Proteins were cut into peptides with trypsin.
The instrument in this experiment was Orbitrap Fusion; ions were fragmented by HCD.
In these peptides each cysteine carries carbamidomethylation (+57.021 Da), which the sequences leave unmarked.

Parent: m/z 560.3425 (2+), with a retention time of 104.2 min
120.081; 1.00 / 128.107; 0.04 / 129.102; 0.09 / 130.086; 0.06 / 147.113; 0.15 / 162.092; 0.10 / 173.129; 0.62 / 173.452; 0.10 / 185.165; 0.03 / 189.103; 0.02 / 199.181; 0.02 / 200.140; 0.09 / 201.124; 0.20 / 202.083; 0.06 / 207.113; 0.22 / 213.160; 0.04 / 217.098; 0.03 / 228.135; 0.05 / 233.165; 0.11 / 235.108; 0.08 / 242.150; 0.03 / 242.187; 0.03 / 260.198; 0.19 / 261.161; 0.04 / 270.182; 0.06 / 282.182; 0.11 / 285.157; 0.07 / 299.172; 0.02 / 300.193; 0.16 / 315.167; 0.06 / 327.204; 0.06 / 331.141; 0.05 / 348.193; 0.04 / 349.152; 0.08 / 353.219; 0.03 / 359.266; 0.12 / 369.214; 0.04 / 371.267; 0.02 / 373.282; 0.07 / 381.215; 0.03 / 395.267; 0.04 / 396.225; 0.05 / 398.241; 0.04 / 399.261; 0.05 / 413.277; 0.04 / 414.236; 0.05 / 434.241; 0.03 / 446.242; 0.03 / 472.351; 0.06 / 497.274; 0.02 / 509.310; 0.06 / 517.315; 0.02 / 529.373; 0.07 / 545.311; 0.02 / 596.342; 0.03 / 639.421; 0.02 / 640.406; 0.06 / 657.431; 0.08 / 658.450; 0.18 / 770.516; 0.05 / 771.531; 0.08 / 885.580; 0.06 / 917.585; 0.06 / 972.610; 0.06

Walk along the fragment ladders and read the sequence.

The neutral mass is 1118.670 Da for the 2+ precursor at m/z 560.3425.

For the y series, read from the C-terminus and start from water plus a proton (19.018):
y1 147.113: +128.095 = K
y2 260.198: +113.085 = L/I
y3 359.266: +99.068 = V
y4 472.351: +113.085 = L/I
y? 658.450: +186.099 = a gap consistent with W, or S + V
y? 771.531: +113.081 = L/I
y? 885.580: +114.049 = N
y? 972.610: +87.030 = S
What is left from the last y ion to MH+: 147.07 = F

The b series goes from the N-terminus, and its starting value is a proton (1.007):
b2 235.108: +234.101 = a gap consistent with A + Y, or F + S, or H + P
b3 349.152: +114.044 = N

These steps get as far as FSNL[186.099]LVLK, leaving the gaps open. L is written for L/I.

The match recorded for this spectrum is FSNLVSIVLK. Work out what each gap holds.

186.099: VS, 186.100 by calculation
Calculated mass 1118.670 Da; observed 1118.670 Da.

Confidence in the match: firm, 99%
Interpreted peaks:
imm F	120.081
a2	207.113
y2	260.198
y6	658.450
internal LVS	300.193
y1	147.113
y3	359.266
internal LVS-H2O	282.182
y1-H2O	129.102
internal NL-CO	200.140
b2	235.108
y7	771.531
b3	349.152
y1-NH3	130.086
y9	972.610
y4	472.351
internal SN	202.083
internal SNL	315.167
internal NLV	327.204
y8	885.580
b3-H2O	331.141
internal NL	228.135
internal VSIV	399.261
internal SNLV	414.236
internal LV	213.160
internal LVSI	413.277
b2-H2O	217.098
internal LV-CO	185.165
y2-H2O	242.187
Apparently also in the isolation window: SIFLQGVLLK, 2+, precursor 559.35. Ions: b2 201.124, b3 348.193, y3 373.282, y5 529.373, y6 657.431, y7 770.516, y8 917.585